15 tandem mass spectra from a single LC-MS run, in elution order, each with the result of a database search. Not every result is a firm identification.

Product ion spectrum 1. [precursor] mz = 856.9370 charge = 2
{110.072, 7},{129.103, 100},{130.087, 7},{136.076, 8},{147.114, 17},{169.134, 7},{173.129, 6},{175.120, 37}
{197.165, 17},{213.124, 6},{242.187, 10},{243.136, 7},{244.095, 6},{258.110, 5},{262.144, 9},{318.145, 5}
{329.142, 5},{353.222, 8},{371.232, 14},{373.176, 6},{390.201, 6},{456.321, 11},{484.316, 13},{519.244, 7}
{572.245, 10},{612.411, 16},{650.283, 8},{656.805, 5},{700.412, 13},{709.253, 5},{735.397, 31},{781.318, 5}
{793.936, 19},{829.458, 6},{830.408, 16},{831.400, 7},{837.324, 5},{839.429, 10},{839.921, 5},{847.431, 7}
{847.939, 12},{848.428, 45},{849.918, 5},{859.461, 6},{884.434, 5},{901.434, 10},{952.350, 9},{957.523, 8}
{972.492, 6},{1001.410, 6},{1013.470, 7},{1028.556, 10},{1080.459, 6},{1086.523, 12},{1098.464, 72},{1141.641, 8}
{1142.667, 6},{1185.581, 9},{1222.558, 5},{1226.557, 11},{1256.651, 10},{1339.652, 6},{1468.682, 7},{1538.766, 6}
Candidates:
1) KIELKPGYMMEQDK picked at isotope +3 [99%]
Modifications: none
Elemental formula: C75H124N18O23S2
Matched intensity: 46%
Observed mass: 1711.859 Da (M+3 peak)
Fragment matches:
mz,ion
129.10,y1-H2O
130.09,y1-NH3
136.08,imm. Y
147.11,y1
242.19,b2
262.14,y2
318.15,internal-PGY
353.22,b3-H2O
371.23,b3
373.18,y3-NH3
390.20,y3
456.32,a4
484.32,b4
519.24,y4
612.41,b5
650.28,y5
781.32,y6
1001.41,y8
1080.46,y9-H2O
1098.46,y9
1226.56,y10
1339.65,y11
1468.68,y12

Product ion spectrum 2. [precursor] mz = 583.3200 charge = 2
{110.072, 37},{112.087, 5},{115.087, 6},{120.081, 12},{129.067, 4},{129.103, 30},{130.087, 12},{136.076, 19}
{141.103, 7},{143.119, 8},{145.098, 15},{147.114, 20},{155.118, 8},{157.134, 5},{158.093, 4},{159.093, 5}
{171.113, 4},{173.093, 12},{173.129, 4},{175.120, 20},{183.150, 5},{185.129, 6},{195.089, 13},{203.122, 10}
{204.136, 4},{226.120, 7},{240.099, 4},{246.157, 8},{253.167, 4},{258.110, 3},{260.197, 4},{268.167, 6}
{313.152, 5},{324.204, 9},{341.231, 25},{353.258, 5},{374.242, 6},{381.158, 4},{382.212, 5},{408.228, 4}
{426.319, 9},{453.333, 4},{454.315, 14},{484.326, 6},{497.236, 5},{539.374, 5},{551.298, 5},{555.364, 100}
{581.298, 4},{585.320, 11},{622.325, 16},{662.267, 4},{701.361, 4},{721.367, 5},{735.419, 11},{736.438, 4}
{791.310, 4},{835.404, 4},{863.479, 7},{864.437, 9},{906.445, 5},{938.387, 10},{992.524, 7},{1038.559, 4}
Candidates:
1) HGAN[Deamidated]AGLVNALK [80%]
2) something unlisted [20%]
Observed mass: 1164.625 Da
Fragment matches:
mz,ion
110.07,imm. H
129.10,y1-H2O
130.09,y1-NH3
147.11,y1
195.09,b2
260.20,y2
381.16,b4
721.37,b8
835.40,b9
906.45,b10

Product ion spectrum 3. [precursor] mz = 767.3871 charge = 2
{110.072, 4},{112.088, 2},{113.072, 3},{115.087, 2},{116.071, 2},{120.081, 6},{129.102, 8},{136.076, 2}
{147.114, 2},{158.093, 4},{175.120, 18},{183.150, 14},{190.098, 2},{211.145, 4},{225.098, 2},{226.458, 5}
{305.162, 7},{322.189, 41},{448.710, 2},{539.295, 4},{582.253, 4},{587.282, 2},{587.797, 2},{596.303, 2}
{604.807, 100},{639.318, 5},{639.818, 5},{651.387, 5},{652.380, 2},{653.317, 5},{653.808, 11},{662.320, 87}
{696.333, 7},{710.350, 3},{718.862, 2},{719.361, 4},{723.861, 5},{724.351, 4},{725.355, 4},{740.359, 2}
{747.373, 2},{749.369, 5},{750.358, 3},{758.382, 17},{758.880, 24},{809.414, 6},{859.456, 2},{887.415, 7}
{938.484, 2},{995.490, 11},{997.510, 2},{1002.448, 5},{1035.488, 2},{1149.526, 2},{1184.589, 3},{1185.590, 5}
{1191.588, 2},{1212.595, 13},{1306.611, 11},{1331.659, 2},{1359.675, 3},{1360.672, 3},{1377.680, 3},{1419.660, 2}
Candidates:
1) PIDGRGEISASEFR [99%]
Modifications: none
Elemental formula: C65H104N20O23
Mass error: +0.9 ppm
Matched intensity: 78%
Observed mass: 1532.760 Da
Fragment matches:
mz,ion
112.09,imm. R-NH3
120.08,imm. F
158.09,y1-NH3
175.12,y1
183.15,a2
211.15,b2
305.16,y2-NH3
322.19,y2
539.30,b5
604.81,y11²⁺
653.32,y12-H2O²⁺
653.81,y12-NH3²⁺
662.32,y12²⁺
696.33,y6
710.35,y13-NH3²⁺
718.86,y13²⁺
725.36,b7
758.38,precursor-H2O²⁺
758.88,precursor-NH3²⁺
809.41,y7
995.49,y9
1184.59,a12
1185.59,a12 isotope
1191.59,y11-NH3
1212.60,b12
1306.61,y12-NH3

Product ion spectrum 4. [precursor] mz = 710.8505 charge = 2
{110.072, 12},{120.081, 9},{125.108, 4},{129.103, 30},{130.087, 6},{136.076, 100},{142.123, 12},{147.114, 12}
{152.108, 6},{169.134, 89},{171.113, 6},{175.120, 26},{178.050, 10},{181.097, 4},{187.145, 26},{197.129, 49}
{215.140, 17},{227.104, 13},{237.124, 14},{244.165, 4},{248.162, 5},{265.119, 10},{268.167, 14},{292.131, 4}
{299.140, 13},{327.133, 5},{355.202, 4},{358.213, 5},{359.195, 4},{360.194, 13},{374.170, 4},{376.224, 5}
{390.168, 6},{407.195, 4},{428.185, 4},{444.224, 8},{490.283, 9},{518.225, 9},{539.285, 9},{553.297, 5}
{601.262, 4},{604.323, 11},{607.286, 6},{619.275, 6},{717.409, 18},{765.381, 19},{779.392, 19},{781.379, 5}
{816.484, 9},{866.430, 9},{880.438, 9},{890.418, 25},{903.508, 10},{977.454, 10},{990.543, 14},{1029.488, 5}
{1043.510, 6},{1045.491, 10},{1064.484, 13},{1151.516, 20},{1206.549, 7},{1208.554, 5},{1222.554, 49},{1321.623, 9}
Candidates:
1) LTYYTPE[Methyl]YQTK [75%]
2) something unlisted [25%]
Observed mass: 1419.686 Da
Fragment matches:
mz,ion
129.10,y1-H2O
130.09,y1-NH3
136.08,imm. Y
147.11,y1
187.15,a2
197.13,b2-H2O
215.14,b2
248.16,y2
358.21,y3-H2O
359.20,y3-NH3
360.19,b3-H2O
376.22,y3
428.19,internal-TYY
539.29,y4
779.39,y6
880.44,y7
1043.51,y8
1045.49,b8

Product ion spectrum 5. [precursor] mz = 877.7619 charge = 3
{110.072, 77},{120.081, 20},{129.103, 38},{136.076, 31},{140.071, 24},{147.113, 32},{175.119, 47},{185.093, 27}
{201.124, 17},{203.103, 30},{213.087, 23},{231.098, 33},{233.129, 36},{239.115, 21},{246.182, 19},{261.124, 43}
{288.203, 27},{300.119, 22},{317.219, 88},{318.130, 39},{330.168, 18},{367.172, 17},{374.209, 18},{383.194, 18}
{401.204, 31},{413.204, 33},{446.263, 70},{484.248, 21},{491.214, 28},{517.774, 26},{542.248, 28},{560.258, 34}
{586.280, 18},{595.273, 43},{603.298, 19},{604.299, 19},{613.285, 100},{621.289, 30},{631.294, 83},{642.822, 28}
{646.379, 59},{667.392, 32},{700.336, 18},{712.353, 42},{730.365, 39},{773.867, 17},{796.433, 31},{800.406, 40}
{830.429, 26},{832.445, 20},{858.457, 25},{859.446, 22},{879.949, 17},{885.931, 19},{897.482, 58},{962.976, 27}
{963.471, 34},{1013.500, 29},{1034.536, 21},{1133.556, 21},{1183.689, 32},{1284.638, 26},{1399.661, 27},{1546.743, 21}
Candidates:
1) ETPYLTHQIFN[Deamidated]SYHTEHELLR picked at isotope +2 [90%]
Modifications: deamidation on N11
Elemental formula: C119H173N31O37
Matched intensity: 38%
Observed mass: 2630.264 Da (M+2 peak)
Fragment matches:
mz,ion
110.07,imm. H
120.08,imm. F
136.08,imm. Y
175.12,y1
203.10,a2
213.09,b2-H2O
231.10,b2
288.20,y2
367.17,internal-THQ
374.21,internal-PYL
491.21,b4
517.77,y8²⁺
604.30,b5
642.82,y10²⁺
667.39,y5
700.34,y11²⁺
773.87,y12²⁺
796.43,y6
885.93,y14-NH3²⁺
897.48,y7
962.98,y15²⁺
963.47,y15²⁺ isotope
1013.50,y16²⁺
1034.54,y8
1284.64,y10
1399.66,y11
1546.74,y12

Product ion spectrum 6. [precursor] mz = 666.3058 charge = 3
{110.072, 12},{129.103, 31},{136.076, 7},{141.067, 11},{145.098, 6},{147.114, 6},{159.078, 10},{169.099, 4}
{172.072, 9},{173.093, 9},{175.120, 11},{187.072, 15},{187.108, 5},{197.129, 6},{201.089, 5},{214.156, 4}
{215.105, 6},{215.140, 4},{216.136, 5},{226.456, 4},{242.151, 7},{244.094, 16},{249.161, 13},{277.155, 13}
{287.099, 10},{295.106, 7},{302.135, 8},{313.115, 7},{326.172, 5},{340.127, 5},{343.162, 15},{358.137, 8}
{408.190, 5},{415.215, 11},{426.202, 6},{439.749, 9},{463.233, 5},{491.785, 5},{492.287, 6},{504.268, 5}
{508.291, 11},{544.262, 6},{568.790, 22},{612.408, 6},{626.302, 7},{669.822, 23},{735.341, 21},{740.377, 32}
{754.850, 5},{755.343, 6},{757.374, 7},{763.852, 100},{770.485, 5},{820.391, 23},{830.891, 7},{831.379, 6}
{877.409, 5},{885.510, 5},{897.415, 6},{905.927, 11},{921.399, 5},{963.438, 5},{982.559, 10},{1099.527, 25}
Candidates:
1) ADGNLGMSDEEVRDFVSR [75%]
2) something unlisted [25%]
Observed mass: 1995.896 Da
Fragment matches:
mz,ion
159.08,a2
169.10,internal-VS-H2O
172.07,internal-GN
175.12,y1
187.07,b2
187.11,internal-VS
244.09,b3
287.10,internal-DGN
340.13,b4-H2O
358.14,b4
439.75,y7²⁺
504.27,y8²⁺
508.29,y4
568.79,y9²⁺
626.30,y10²⁺
669.82,y11²⁺
735.34,y12²⁺
754.85,y13-H2O²⁺
755.34,y13-NH3²⁺
763.85,y13²⁺
820.39,y14²⁺
877.41,y15²⁺
897.42,y16-NH3²⁺
905.93,y16²⁺
963.44,y17²⁺

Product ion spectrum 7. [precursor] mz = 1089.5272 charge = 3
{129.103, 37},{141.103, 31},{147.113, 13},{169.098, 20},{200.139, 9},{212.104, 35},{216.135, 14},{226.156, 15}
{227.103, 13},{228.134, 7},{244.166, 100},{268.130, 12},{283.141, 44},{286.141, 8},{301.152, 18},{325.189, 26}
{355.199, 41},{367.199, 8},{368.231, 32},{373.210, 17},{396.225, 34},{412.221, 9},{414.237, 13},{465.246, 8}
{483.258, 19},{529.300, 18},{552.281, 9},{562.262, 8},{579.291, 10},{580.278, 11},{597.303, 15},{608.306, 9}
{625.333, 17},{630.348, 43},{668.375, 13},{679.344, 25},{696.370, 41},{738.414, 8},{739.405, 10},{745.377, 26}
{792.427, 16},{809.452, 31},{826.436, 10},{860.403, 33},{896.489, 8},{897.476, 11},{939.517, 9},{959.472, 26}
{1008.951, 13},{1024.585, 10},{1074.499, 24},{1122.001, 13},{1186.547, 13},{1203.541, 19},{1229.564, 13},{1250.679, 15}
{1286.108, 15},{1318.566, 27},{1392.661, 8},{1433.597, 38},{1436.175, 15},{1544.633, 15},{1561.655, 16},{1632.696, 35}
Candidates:
1) APNLSNVISKPEPSTVAQDDEDVDDTGVEPK [75%]
2) something unlisted [25%]
Observed mass: 3265.560 Da
Fragment matches:
mz,ion
129.10,y1-H2O
141.10,a2
147.11,y1
169.10,b2
200.14,internal-NL-CO
212.10,internal-PN
216.14,internal-SK
226.16,y2-H2O
227.10,internal-PE
228.13,internal-NL
244.17,y2
268.13,internal-PST-H2O
283.14,b3
286.14,internal-PST
301.15,internal-SNV
325.19,internal-PNL
355.20,y3-H2O
368.23,a4
373.21,y3
396.23,b4
412.22,internal-PNLS
414.24,internal-LSNV
465.25,b5-H2O
483.26,b5
529.30,y5
579.29,b6-H2O
580.28,b6-NH3
597.30,b6
625.33,internal-PNLSNV
630.35,y6
668.38,a7
679.34,b7-NH3
696.37,b7
745.38,y7
792.43,b8-NH3
809.45,b8
860.40,y8
896.49,b9
959.47,y9
1008.95,y19²⁺
1024.59,b10
1074.50,y10
1122.00,y21²⁺
1203.54,y11
1229.56,y23²⁺
1250.68,b12
1286.11,y24²⁺
1318.57,y12
1392.66,y26²⁺
1433.60,y13
1436.18,y27²⁺
1544.63,y14-NH3
1561.66,y14
1632.70,y15

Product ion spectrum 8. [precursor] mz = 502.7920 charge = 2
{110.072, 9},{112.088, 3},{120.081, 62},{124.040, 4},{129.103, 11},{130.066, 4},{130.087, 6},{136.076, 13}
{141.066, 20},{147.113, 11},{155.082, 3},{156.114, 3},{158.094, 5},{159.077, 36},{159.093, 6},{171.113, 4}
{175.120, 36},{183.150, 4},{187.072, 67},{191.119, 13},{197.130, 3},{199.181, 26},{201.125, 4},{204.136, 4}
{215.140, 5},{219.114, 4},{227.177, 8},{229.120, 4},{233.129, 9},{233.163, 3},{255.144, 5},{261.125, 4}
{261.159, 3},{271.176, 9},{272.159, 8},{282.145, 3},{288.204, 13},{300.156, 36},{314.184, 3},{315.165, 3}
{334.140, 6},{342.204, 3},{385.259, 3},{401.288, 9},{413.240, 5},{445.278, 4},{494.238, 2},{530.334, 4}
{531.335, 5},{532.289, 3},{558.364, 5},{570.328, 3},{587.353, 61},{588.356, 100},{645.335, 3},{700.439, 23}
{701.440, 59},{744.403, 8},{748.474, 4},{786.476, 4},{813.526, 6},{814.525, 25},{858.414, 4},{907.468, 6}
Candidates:
1) AFDLLIQGK [80%]
2) something unlisted [20%]
Observed mass: 1003.569 Da
Fragment matches:
mz,ion
120.08,imm. F
129.10,y1-H2O
130.09,y1-NH3
147.11,y1
191.12,a2
204.14,y2
219.11,b2
314.18,y3-H2O
315.17,y3-NH3
334.14,b3
445.28,y4
558.36,y5
786.48,y7

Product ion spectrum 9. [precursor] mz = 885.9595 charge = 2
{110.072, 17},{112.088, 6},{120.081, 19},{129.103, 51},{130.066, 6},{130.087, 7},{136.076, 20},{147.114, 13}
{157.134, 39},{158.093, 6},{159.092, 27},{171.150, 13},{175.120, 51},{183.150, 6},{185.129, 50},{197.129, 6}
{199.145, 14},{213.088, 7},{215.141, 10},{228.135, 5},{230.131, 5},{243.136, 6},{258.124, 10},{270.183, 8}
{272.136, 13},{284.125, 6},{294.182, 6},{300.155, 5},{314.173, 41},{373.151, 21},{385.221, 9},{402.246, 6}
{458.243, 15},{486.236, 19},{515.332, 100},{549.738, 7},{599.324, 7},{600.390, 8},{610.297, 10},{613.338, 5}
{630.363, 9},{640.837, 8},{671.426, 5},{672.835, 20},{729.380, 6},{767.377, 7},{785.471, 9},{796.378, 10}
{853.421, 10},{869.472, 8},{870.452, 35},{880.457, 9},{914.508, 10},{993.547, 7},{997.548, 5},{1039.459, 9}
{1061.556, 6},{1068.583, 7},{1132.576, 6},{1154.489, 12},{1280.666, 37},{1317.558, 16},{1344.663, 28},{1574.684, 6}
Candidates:
1) AIELPDAM[Oxidation]ENAGAALIR [90%]
Modifications: oxidation on M8
Elemental formula: C75H127N21O26S
Mass error: +3.5 ppm
Matched intensity: 36%
Observed mass: 1769.904 Da
Fragment matches:
mz,ion
112.09,imm. R-NH3
157.13,a2
158.09,y1-NH3
175.12,y1
185.13,b2
284.13,internal-PDA
314.17,b3
600.39,y6
640.84,y13-CH4SO²⁺
671.43,y7
672.84,y13²⁺
729.38,y14²⁺
785.47,y8
914.51,y9
997.55,y10-CH4SO
1061.56,y10
1068.58,y11-CH4SO
1132.58,y11
1280.67,y13-CH4SO
1344.66,y13

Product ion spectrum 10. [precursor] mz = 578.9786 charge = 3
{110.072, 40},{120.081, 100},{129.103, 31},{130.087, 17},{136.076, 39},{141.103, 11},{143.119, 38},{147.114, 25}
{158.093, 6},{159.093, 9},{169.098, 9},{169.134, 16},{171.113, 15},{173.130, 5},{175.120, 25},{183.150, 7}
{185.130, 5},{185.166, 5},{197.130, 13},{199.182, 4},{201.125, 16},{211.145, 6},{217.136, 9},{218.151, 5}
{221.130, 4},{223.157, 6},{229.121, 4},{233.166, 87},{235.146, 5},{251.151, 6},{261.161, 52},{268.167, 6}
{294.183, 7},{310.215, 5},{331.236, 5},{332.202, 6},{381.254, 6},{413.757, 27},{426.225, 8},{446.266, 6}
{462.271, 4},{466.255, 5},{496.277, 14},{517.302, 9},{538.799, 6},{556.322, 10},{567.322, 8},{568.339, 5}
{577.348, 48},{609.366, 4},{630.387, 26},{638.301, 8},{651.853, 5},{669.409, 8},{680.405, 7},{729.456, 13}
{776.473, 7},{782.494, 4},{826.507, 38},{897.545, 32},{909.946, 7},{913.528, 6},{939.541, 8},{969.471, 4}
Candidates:
1) GLVYPEHYFVE[Methyl]VLR [35%]
2) something unlisted [65%]
Observed mass: 1733.914 Da
Fragment matches:
mz,ion
110.07,imm. H
120.08,imm. F
136.08,imm. Y
143.12,a2
158.09,y1-NH3
171.11,b2
175.12,y1
538.80,y8²⁺
651.85,y10²⁺
776.47,y6
939.54,y7

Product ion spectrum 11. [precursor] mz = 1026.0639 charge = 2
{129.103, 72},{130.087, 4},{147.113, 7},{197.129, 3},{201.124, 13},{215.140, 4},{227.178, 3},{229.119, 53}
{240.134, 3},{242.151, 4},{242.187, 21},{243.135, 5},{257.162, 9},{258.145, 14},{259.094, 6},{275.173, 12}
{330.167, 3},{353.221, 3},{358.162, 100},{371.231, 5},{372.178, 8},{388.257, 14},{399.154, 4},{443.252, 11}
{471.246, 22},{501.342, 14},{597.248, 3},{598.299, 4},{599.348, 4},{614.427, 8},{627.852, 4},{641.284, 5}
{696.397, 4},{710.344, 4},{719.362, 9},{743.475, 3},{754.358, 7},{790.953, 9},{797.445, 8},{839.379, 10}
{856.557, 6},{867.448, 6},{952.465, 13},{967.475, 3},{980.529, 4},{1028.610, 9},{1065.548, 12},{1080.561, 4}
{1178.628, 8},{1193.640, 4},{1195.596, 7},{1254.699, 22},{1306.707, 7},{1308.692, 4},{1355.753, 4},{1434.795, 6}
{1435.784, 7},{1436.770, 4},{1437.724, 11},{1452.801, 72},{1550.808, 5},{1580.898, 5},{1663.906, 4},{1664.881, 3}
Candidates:
1) VEELKPTPEGDLEILLQK [99%]
Modifications: none
Elemental formula: C92H155N21O31
Mass error: -3.2 ppm
Matched intensity: 86%
Observed mass: 2050.113 Da
Fragment matches:
mz,ion
129.10,y1-H2O
130.09,y1-NH3
147.11,y1
201.12,a2
215.14,internal-EL-CO
227.18,internal-IL
229.12,b2
242.15,internal-LQ
242.19,internal-LK
243.14,internal-EL
257.16,y2-H2O
258.15,y2-NH3
259.09,internal-EE
275.17,y2
330.17,a3
358.16,b3
371.23,y3-NH3
372.18,internal-EEL
388.26,y3
399.15,internal-PEGD
443.25,a4
471.25,b4
501.34,y4
598.30,b11²⁺
599.35,b5
614.43,y5
627.85,y11²⁺
641.28,internal-PEGDLE
696.40,b6
719.36,b13²⁺
743.48,y6
790.95,y14²⁺
797.45,b7
856.56,y7
1028.61,y9
1080.56,b10
1195.60,b11
1254.70,y11
1355.75,y12
1434.80,y13-H2O
1435.78,y13-NH3
1437.72,b13
1452.80,y13
1550.81,b14
1580.90,y14

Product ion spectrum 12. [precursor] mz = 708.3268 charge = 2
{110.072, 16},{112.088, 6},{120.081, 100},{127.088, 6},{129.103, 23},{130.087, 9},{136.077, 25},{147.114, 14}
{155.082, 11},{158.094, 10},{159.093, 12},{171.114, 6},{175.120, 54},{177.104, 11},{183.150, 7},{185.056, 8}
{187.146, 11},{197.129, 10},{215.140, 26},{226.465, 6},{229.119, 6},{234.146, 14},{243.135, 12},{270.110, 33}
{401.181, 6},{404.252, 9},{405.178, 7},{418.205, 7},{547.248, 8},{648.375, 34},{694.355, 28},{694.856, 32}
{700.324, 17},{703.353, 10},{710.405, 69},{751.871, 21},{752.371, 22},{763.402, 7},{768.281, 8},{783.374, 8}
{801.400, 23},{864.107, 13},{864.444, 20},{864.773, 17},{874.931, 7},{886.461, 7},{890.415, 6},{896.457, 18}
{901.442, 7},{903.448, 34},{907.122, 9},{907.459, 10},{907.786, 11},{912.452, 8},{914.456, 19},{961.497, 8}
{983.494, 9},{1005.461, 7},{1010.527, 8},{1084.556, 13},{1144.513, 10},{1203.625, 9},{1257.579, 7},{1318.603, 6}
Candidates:
1) PGDYGYDPFGLSK [99%]
Modifications: none
Elemental formula: C66H90N14O21
Mass error: -1.0 ppm
Matched intensity: 30%
Observed mass: 1414.639 Da
Fragment matches:
mz,ion
120.08,imm. F
127.09,a2
129.10,y1-H2O
130.09,y1-NH3
136.08,imm. Y
147.11,y1
155.08,b2
234.15,y2
270.11,b3
404.25,y4
648.38,y6
763.40,y7
768.28,b7
983.49,y9
1318.60,y12

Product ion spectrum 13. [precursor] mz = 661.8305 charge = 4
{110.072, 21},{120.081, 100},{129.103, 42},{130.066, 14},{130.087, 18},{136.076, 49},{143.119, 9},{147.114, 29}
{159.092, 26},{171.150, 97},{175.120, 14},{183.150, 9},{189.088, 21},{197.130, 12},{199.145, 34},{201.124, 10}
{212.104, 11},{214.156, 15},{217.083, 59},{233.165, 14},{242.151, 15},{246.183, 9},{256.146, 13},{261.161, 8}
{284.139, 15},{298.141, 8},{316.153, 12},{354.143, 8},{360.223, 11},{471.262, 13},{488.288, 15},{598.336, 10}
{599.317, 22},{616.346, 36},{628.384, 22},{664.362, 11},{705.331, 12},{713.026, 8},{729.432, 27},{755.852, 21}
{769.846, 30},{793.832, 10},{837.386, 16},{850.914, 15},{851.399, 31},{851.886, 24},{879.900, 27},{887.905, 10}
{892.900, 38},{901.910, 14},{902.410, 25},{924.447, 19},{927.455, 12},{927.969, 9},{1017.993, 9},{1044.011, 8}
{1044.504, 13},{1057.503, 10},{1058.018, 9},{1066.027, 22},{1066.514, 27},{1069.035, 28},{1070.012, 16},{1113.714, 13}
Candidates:
1) VVSEVPWFGIEQEYTLLQQNVK and a calcium ion in place of two protons (+37.947 Da), position not fixed by the fragments [40%]
2) something unlisted [60%]
Observed mass: 2643.293 Da
Fragment matches:
mz,ion
120.08,imm. F
129.10,y1-H2O
130.09,y1-NH3
136.08,imm. Y
147.11,y1
159.09,imm. W
171.15,a2
189.09,internal-SE-CO
197.13,internal-VP
199.15,b2
214.16,internal-LQ-CO
217.08,internal-SE
242.15,internal-LQ
246.18,y2
256.15,internal-PW-CO
284.14,internal-PW
298.14,internal-VSE-H2O
316.15,internal-VSE
360.22,y3
471.26,y4-NH3
488.29,y4
599.32,y5-NH3
616.35,y5
729.43,y6
850.91,y14²⁺
924.45,y15²⁺
1057.50,y17-NH3²⁺
1066.03,y17²⁺

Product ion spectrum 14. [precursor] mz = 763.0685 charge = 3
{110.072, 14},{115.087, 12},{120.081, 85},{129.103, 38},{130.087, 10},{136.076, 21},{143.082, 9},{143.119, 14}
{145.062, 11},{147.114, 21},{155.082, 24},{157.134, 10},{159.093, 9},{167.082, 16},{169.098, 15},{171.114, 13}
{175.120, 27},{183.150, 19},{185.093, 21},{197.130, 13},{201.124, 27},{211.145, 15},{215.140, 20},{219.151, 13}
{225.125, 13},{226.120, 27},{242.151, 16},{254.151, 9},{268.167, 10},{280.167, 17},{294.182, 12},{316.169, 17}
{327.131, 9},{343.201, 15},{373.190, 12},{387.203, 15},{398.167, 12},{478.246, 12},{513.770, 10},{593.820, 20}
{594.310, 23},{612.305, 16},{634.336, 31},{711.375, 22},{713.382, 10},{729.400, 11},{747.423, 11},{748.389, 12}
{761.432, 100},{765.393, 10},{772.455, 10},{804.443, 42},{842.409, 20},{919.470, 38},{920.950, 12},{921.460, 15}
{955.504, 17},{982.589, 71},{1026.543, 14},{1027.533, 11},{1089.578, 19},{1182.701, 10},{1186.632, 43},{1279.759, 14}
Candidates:
1) AAVTPAFAPQFPGLN[Deamidated]GLGISMAR [99%]
Modifications: deamidation on N15
Elemental formula: C104H163N27O29S
Mass error: +0.3 ppm
Matched intensity: 34%
Observed mass: 2286.184 Da
Fragment matches:
mz,ion
115.09,a2
120.08,imm. F
143.08,b2
175.12,y1
242.15,b3
268.17,internal-PGL
316.17,internal-PAF
343.20,b4
373.19,internal-PQF
387.20,internal-PAFA
593.82,y12²⁺
634.34,y6
729.40,b8
747.42,y7
804.44,y8
919.47,y9
1089.58,y11
1186.63,y12

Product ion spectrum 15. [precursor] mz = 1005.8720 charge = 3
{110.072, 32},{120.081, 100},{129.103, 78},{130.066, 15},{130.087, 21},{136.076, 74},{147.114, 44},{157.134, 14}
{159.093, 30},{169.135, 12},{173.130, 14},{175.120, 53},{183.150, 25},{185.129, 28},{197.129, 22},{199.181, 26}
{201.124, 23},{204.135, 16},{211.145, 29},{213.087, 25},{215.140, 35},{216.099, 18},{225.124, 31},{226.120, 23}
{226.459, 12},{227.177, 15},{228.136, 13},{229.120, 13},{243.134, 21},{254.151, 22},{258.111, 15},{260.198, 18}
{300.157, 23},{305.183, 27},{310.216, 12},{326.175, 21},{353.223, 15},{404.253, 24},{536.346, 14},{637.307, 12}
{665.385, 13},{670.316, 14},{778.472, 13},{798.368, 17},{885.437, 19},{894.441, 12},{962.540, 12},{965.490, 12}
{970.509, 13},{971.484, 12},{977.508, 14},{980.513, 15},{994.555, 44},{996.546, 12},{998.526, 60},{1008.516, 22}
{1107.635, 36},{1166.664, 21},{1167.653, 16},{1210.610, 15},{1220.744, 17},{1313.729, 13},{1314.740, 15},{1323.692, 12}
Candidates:
1) KYETLSYLPDLSQEQLLSEVE[Methyl]YLLK [20%]
2) KYETLSYLPDLSQEQLLSE[Methyl]VEYLLK [15%]
3) something unlisted [65%]
The site of the modification is ambiguous.
Observed mass: 3014.594 Da
Fragment matches, assuming the first:
mz,ion
129.10,y1-H2O
130.09,y1-NH3
136.08,imm. Y
147.11,y1
260.20,y2
326.18,internal-LPD
536.35,y4
778.47,y6
885.44,b7
980.51,b8-H2O
994.56,y8
998.53,b8
1107.64,y9
1210.61,b10
1323.69,b11

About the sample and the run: Protease used: trypsin. These are HCD spectra.